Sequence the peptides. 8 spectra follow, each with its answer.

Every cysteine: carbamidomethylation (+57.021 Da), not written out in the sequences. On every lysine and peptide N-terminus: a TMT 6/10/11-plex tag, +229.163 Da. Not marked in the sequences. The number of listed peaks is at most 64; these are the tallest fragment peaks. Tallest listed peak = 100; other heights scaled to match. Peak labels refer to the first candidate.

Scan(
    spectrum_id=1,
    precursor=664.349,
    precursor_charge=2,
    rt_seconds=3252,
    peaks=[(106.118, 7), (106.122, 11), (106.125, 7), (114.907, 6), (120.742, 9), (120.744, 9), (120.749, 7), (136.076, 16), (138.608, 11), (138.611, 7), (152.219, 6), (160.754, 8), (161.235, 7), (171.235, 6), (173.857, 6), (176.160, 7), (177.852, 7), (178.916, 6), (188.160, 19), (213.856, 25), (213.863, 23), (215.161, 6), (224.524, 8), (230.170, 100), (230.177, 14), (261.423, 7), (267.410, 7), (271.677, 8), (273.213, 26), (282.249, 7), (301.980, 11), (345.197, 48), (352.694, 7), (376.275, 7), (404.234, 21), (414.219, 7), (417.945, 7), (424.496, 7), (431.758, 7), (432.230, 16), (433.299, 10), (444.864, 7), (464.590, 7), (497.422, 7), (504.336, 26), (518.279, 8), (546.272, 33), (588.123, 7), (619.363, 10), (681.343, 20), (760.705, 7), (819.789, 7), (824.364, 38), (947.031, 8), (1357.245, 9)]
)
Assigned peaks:
| m/z | ion |
|---|---|
| 376.275 | y1 +K |
| 433.299 | y2 +G |
| 504.336 | y3 +A |
| 619.363 | y4 +D |
| 345.197 | b1 +D |
| 432.230 | b2 +S |
| 546.272 | b3 +N |
| 824.364 | b5 +YD |
| 414.219 | b2-18 |
| 404.234 | a2 |
| 518.279 | a3 |
| 136.076 | Imm-Y |
| 230.170 | whole tag |
Possible peptides:
* DSNYDAGK (confidence 99%)
Calculated mass: 1326.6821 Da

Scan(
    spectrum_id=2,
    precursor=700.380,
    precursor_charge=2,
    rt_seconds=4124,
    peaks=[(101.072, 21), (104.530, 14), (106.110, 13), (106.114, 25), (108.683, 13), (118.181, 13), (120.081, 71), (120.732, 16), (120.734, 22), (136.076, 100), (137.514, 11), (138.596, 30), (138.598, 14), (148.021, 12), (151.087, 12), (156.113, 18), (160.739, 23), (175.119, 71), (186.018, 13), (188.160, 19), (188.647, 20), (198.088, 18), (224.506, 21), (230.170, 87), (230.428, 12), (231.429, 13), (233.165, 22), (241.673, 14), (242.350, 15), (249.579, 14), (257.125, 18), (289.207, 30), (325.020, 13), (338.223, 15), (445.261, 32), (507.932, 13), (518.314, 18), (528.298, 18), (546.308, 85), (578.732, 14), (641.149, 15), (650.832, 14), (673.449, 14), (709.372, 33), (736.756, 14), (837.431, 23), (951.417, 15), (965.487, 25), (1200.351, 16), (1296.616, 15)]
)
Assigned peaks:
| m/z | ion |
|---|---|
| 175.119 | y1 +R |
| 445.261 | b2 +SQ |
| 546.308 | b3 +T |
| 709.372 | b4 +Y |
| 837.431 | b5 +Q |
| 965.487 | b6 +Q |
| 528.298 | b3-18 |
| 289.207 | a1 |
| 518.314 | a3 |
| 257.125 | int(QQ) |
| 101.072 | Imm-Q |
| 120.081 | Imm-F |
| 136.076 | Imm-Y |
| 230.170 | whole tag |
Possible peptides:
* SQTYQQFIR (confidence 98%)
Calculated mass: 1398.7459 Da

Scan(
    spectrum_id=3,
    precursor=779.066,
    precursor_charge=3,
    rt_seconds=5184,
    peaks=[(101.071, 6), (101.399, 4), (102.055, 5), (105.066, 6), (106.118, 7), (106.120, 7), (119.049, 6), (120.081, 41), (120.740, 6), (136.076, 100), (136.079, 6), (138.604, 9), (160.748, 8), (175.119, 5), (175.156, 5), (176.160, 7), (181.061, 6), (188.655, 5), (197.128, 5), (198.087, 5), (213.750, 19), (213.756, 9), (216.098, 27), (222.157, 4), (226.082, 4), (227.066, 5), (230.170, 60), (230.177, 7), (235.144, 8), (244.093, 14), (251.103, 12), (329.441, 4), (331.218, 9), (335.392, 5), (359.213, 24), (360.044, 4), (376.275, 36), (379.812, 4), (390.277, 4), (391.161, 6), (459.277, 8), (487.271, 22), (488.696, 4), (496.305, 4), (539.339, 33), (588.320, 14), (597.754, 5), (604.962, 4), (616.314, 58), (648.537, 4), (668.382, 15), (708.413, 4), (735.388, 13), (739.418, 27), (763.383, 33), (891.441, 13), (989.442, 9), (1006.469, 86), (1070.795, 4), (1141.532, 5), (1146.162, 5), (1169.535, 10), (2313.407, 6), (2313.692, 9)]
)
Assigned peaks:
| m/z | ion |
|---|---|
| 376.275 | y1 +K |
| 539.339 | y2 +Y |
| 668.382 | y3 +E |
| 739.418 | y4 +A |
| 359.213 | b1 +E |
| 487.271 | b2 +Q |
| 616.314 | b3 +E |
| 763.383 | b4 +F |
| 891.441 | b5 +Q |
| 1006.469 | b6 +D |
| 1169.535 | b7 +Y |
| 989.442 | b6-17 |
| 331.218 | a1 |
| 459.277 | a2 |
| 588.320 | a3 |
| 735.388 | a4 |
| 1141.532 | a7 |
| 198.087 | int(SQ-18) |
| 216.098 | int(SQ) |
| 244.093 | int(QD) |
| 391.161 | int(FQD) |
| 101.071 | Imm-Q |
| 102.055 | Imm-E |
| 120.081 | Imm-F |
| 136.076 | Imm-Y |
| 230.170 | whole tag |
Possible peptides:
* EQEFQDYVSQIAEYK (confidence 99%)
Calculated mass: 2334.1785 Da

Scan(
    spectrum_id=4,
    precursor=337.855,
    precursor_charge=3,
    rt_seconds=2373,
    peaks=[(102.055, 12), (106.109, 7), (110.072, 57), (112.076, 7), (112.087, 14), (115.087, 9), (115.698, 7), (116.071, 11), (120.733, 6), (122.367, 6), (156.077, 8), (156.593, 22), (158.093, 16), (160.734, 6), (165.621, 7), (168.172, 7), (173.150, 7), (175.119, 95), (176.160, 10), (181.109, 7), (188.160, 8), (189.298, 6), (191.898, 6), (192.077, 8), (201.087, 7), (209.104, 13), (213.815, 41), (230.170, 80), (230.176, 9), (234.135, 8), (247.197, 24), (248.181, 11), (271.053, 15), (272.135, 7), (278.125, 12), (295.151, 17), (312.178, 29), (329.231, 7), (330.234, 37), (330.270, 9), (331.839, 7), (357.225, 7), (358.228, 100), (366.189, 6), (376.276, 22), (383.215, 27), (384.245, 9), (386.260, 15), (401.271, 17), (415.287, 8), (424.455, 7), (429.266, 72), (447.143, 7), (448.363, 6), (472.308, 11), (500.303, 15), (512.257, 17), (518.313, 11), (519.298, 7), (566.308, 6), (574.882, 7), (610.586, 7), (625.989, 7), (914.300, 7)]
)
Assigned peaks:
| m/z | ion |
|---|---|
| 175.119 | y1 +R |
| 312.178 | y2 +H |
| 156.593 | y2^2 |
| 383.215 | y3 +A |
| 512.257 | y4 +E |
| 358.228 | b1 +Q |
| 429.266 | b2 +A |
| 500.303 | b3 +A |
| 158.093 | y1-17 |
| 295.151 | y2-17 |
| 366.189 | y3-17 |
| 330.234 | a1 |
| 401.271 | a2 |
| 472.308 | a3 |
| 181.109 | int(AH-28) |
| 201.087 | int(AE) |
| 209.104 | int(AH) |
| 102.055 | Imm-E |
| 110.072 | Imm-H |
| 112.087 | Imm-R-17 |
| 230.170 | whole tag |
Possible peptides:
* QAAEAHR (confidence 99%)
Calculated mass: 1010.5460 Da

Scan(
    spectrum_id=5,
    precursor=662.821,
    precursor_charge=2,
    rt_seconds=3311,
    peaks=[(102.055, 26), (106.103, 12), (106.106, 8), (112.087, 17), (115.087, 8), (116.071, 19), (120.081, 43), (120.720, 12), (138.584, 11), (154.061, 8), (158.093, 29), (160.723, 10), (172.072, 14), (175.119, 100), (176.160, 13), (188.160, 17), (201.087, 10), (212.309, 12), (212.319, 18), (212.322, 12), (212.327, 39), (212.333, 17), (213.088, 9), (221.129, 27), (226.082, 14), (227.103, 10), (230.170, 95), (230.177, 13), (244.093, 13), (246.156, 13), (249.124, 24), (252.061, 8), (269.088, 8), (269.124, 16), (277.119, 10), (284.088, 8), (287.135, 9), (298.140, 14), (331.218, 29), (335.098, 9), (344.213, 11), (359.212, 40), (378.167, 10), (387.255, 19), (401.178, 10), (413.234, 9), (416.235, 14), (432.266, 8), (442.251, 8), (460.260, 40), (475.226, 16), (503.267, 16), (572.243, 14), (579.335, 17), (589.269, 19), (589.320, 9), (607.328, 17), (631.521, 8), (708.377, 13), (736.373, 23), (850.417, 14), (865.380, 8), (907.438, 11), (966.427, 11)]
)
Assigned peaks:
| m/z | ion |
|---|---|
| 175.119 | y1 +R |
| 475.226 | y4 +GNE |
| 589.269 | y5 +N |
| 865.380 | y7 +FE |
| 966.427 | y8 +T |
| 359.212 | b1 +E |
| 460.260 | b2 +T |
| 607.328 | b3 +F |
| 736.373 | b4 +E |
| 850.417 | b5 +N |
| 907.438 | b6 +G |
| 158.093 | y1-17 |
| 287.135 | y2-17 |
| 401.178 | y3-17 |
| 572.243 | y5-17 |
| 442.251 | b2-18 |
| 589.320 | b3-18 |
| 331.218 | a1 |
| 432.266 | a2 |
| 579.335 | a3 |
| 708.377 | a4 |
| 172.072 | int(NG) |
| 221.129 | int(TF-28) |
| 226.082 | int(EN-18) |
| 244.093 | int(EN) |
| 249.124 | int(TF) |
| 277.119 | int(FE) |
| 378.167 | int(TFE) |
| 102.055 | Imm-E |
| 112.087 | Imm-R-17 |
| 120.081 | Imm-F |
| 230.170 | whole tag |
Possible peptides:
* ETFENGNER (confidence 99%)
Calculated mass: 1323.6258 Da

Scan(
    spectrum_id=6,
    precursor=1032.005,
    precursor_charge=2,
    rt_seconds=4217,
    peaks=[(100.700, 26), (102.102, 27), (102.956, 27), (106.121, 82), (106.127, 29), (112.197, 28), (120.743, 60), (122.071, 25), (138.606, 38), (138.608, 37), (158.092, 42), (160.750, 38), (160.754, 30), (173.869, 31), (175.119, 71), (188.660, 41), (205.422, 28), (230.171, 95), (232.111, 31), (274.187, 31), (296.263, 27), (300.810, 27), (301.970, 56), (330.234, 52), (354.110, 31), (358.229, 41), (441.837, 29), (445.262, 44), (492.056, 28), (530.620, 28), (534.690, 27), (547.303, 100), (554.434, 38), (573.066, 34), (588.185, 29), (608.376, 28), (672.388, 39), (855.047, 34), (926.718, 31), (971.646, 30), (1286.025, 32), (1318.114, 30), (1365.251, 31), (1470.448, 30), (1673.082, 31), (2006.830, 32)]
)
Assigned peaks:
| m/z | ion |
|---|---|
| 175.119 | y1 +R |
| 274.187 | y2 +V |
| 547.303 | y4 +LC |
| 358.229 | b1 +Q |
| 445.262 | b2 +S |
| 672.388 | b4 +LN |
| 158.092 | y1-17 |
| 330.234 | a1 |
| 230.171 | whole tag |
Possible peptides:
* QSLNNGDTNLDDLCVR (confidence 90%)
Calculated mass: 2061.9952 Da

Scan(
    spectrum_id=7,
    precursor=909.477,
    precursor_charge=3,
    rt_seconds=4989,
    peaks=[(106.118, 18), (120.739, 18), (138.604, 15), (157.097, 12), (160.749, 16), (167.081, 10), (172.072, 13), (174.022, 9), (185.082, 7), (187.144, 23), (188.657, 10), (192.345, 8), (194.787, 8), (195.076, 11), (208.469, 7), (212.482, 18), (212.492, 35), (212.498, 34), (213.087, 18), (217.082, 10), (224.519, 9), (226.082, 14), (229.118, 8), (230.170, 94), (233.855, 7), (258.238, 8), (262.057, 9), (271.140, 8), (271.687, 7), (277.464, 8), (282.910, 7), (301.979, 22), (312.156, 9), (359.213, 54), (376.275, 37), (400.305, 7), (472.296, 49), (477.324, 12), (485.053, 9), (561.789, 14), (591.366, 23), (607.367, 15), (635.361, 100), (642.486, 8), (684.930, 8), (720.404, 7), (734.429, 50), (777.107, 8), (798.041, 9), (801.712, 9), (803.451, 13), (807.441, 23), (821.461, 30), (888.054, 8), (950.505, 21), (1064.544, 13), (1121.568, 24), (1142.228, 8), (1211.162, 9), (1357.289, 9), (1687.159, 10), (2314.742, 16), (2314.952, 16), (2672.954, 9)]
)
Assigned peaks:
| m/z | ion |
|---|---|
| 376.275 | y1 +K |
| 477.324 | y2 +T |
| 591.366 | y3 +N |
| 720.404 | y4 +E |
| 807.441 | y5 +S |
| 359.213 | b1 +E |
| 472.296 | b2 +L |
| 635.361 | b3 +Y |
| 734.429 | b4 +V |
| 821.461 | b5 +S |
| 950.505 | b6 +E |
| 1064.544 | b7 +N |
| 1121.568 | b8 +G |
| 803.451 | b5-18 |
| 607.367 | a3 |
| 157.097 | int(GV) |
| 172.072 | int(NG) |
| 217.082 | int(SE) |
| 229.118 | int(VE) |
| 271.140 | int(NGV) |
| 230.170 | whole tag |
Possible peptides:
* ELYVSENGVETIENLSENTK (confidence 99%)
Calculated mass: 2725.4064 Da

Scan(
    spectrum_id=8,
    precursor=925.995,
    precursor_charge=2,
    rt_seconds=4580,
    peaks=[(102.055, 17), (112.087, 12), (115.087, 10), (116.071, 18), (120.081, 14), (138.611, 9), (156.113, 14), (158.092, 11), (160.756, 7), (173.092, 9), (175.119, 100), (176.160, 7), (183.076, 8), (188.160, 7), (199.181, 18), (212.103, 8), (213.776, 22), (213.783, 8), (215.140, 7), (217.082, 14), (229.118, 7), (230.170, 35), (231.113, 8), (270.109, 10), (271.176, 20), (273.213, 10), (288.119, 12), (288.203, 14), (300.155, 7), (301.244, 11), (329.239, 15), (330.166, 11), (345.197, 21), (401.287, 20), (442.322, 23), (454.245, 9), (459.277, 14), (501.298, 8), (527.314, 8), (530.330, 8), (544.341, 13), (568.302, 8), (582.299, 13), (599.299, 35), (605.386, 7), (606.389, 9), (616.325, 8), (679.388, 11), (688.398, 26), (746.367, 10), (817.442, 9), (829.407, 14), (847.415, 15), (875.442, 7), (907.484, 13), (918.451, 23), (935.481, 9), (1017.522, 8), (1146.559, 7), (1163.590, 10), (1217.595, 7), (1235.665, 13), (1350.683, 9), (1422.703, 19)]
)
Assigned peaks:
| m/z | ion |
|---|---|
| 175.119 | y1 +R |
| 288.203 | y2 +I |
| 401.287 | y3 +L |
| 530.330 | y4 +E |
| 688.398 | y6 +AS |
| 817.442 | y7 +E |
| 1235.665 | y11 |
| 1350.683 | y12 +D |
| 345.197 | b1 +D |
| 501.298 | b2 +R |
| 616.325 | b3 +D |
| 935.481 | b6 +FTA |
| 1163.590 | b8 +VE |
| 582.299 | b8^2 |
| 158.092 | y1-17 |
| 271.176 | y2-17 |
| 599.299 | b3-17 |
| 746.367 | b4-17 |
| 847.415 | b5-17 |
| 918.451 | b6-17 |
| 1017.522 | b7-17 |
| 1146.559 | b8-17 |
| 1217.595 | b9-17 |
| 907.484 | a6 |
| 173.092 | int(TA) |
| 217.082 | int(SE) |
| 229.118 | int(VE) |
| 270.109 | int(EAS-18) |
| 288.119 | int(EAS) |
| 300.155 | int(AVE) |
| 330.166 | int(SEL) |
| 102.055 | Imm-E |
| 112.087 | Imm-R-17 |
| 120.081 | Imm-F |
| 230.170 | whole tag |
Possible peptides:
* DRDFTAVEASELIR (confidence 99%)
Calculated mass: 1849.9737 Da

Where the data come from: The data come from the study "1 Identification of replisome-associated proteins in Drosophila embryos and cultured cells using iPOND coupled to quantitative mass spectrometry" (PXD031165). Sampled organism(s): Drosophila melanogaster. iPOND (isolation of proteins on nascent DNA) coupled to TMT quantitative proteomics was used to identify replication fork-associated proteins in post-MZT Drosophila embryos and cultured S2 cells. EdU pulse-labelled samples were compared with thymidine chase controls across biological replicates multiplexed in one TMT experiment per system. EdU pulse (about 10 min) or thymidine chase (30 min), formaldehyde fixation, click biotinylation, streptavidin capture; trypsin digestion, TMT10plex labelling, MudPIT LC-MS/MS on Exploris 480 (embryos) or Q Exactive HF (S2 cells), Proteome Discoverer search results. Sample conditions: material: whole embryos; time: 3-5 h after egg laying (post-MZT); extract: iPOND streptavidin pull-down of EdU-labelled nascent chromatin; multiplexed conditions: EdU pulse and thymidine chase replicates. The proteins had been digested by trypsin. The method of fragmentation was HCD.